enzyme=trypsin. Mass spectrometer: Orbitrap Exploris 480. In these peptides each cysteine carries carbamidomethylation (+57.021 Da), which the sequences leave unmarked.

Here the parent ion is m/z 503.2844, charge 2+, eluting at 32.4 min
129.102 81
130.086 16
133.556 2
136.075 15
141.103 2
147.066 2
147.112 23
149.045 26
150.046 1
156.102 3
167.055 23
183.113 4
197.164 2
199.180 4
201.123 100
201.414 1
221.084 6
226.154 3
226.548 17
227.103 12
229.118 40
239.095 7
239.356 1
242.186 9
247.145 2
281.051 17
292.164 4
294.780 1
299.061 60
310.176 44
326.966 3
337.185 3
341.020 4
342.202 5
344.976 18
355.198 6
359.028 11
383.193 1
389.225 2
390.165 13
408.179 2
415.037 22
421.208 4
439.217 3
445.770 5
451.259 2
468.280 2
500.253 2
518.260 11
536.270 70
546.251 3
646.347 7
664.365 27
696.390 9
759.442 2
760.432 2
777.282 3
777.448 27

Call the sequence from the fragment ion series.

For the precursor at m/z 503.2844 in charge state 2+, the neutral mass is 1004.554 Da.

y series, C-terminal end first, starting from the mass of water plus a proton (19.018):
y1 147.112: +128.094 = K
y2 310.176: +163.064 = Y
y3 439.217: +129.041 = E
y4 536.270: +97.053 = P
y5 664.365: +128.095 = K
y6 777.448: +113.083 = L/I
Remainder from the last y ion to MH+: 228.11 = maybe D + L/I, or E + V; order not shown

b series, reading in from the N-terminus, initial value a proton (1.007):
b2 229.118: +228.111 = maybe D + L/I, or E + V, or M + P; order not shown
b3 342.202: +113.084 = L/I
b(n) 696.390: +354.188 = residues not identified by this step
From the last b ion up to MH+ less water: 291.16 = maybe K + Y; order not shown

From these steps alone: [228.111]LKPEYK. Read L as L or I.

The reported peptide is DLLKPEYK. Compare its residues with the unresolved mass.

Gap 228.111 -> DL (228.111)
Total: 1004.554 Da calculated, 1004.554 Da from the precursor.

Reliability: probable
Alternative assignments: DLIKPEYK, unlikely
Marked peaks under the best match:
ion	m/z
y1	147.112
y2	310.176
y3	439.217
y4	536.270
y5	664.365
y6	777.448
y6++	389.225
y7++	445.770
b2	229.118
b3	342.202
b6	696.390
y1-H2O	129.102
y1-NH3	130.086
y2-H2O	292.164
y3-H2O	421.208
y4-H2O	518.260
y6-H2O	759.442
a2	201.123
int KP	226.154
int PE	227.103
int LK	242.186
int KPE-H2O	337.185
int KPE	355.198
int PEY	390.165
int LKPE	468.280
Y immonium	136.075